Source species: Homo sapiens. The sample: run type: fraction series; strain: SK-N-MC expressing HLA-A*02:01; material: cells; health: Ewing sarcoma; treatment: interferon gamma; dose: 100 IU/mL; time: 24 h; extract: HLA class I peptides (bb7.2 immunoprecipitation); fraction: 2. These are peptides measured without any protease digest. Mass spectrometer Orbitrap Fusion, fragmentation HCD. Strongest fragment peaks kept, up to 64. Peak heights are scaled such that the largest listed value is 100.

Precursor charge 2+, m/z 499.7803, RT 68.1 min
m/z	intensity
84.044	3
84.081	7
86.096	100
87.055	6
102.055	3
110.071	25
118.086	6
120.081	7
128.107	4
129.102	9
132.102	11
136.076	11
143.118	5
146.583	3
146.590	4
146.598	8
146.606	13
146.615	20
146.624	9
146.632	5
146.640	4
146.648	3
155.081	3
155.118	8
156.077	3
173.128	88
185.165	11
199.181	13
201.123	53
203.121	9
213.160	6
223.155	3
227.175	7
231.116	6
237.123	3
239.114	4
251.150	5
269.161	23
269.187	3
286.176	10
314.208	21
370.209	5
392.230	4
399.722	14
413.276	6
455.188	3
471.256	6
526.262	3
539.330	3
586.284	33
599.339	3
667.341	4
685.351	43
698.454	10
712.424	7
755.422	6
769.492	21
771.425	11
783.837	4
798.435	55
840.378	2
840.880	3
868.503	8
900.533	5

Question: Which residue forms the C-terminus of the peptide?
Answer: L/I (leucine or isoleucine).

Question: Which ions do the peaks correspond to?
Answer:
- imm(L/I), 86.096
- imm(H), 110.071
- y1, 132.102
- a2, 173.128
- int. LV-CO, 185.165
- int. LL-CO, 199.181
- b2, 201.123
- int. LV, 213.160
- int. LL, 227.175
- int. TH, 239.114
- y2-H2O, 251.150
- y2, 269.161
- b3, 314.208
- y3, 370.209
- y7++, 399.722
- b4, 413.276
- int. DTTH, 455.188
- y4, 471.256
- y5, 586.284
- y6-H2O, 667.341
- y6, 685.351
- y7, 798.435

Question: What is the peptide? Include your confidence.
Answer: SLLVDTTHL
Conf.: 99%

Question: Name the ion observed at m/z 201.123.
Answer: m/z 201.123 corresponds to b2, i.e. the first 2 residues (SL), charge 1+.

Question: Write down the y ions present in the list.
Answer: y1, y2, y3, y4, y5, y6 and y7.